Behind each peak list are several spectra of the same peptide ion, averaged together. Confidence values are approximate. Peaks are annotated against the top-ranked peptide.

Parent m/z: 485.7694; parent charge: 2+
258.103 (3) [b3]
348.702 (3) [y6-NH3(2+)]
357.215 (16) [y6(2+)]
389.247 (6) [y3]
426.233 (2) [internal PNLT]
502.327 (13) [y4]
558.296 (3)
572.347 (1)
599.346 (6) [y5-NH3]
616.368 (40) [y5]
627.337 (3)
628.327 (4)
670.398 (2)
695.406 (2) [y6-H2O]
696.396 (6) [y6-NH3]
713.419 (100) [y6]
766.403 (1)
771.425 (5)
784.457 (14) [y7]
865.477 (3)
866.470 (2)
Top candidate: DAAPNLTLR
Confidence: 99%
Lower-ranked matches: n/a
Modified residues: none
Calculated mass: 969.5243 Da
Matched intensity: 90%
Cleavages seen: 5 of 8

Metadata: Organism(s): Zea mays. These are CID spectra.